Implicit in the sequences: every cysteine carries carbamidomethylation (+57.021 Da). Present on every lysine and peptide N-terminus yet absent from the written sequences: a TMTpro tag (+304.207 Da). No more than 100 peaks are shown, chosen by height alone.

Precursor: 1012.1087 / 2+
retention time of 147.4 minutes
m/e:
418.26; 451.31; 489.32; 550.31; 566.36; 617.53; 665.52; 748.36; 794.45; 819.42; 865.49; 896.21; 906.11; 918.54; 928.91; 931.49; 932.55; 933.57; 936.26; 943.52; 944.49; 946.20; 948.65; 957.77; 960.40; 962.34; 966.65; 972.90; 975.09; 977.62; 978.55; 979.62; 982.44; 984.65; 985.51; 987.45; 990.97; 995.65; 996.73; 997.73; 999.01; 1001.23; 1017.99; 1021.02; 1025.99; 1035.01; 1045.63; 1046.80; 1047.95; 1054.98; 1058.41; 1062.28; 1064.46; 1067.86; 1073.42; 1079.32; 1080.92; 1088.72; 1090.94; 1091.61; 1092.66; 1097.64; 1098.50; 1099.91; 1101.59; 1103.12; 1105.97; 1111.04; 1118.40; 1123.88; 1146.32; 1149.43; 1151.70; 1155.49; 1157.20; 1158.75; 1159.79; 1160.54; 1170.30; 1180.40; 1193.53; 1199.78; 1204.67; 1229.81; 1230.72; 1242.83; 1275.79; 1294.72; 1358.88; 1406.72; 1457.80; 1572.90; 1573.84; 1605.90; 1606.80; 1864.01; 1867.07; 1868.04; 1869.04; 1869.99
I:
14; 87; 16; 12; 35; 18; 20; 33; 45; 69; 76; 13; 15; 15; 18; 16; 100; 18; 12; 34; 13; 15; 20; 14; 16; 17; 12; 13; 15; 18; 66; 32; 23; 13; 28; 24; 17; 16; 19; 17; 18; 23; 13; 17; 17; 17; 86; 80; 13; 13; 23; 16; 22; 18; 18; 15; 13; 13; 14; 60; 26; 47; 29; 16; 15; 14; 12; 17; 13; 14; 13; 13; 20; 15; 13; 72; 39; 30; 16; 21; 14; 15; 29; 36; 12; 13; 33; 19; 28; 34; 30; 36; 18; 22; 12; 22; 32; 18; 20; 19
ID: LAQMAILLAEVDK [0.99]
Modifications: only the fixed ones
Formula: C79[13C]14H161N17[15N]4O25S
Error: -0.8 ppm
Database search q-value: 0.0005
Protein: Protein angel homolog 1 (ANGEL1, Q9UNK9)
Residues: 404-416
Species: Homo sapiens
Measured neutral mass: 2022.203 Da
Order not shown by the fragments: none
Peaks accounted for:
ion	m/z
b1	418.26
y1	451.31
b2	489.32
y2	566.36
b3	617.53
y3	665.52
b4	748.36
y4	794.45
b5	819.42
y5	865.49
b6	932.55
b6 isotope	933.57
y6	978.55
y6 isotope	979.62
b7	1045.63
y7	1091.61
y7 isotope	1092.66
b8	1158.75
b8 isotope	1159.79
y8	1204.67
b9	1229.81
b9 isotope	1230.72
y9	1275.79
b10	1358.88
y10	1406.72
b11	1457.80
b12	1572.90
b12 isotope	1573.84
y12	1605.90
y12 isotope	1606.80

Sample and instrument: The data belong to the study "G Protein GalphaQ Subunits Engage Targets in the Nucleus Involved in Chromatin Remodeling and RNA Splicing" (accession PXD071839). The sample material stems from Homo sapiens. Experimental condition: strain: HEK293A; material: cells; extract: streptavidin pulldown of biotinylated proteins; multiplexed conditions: Galphaq(Q209L)-TurboID, Galphaq(wild type)-TurboID, TurboID-CaaX control. Digestion was done with trypsin. The spectra come from Orbitrap Fusion, and fragmentation was by CID. Fragment masses are of low resolution, good to about 0.5 m/z.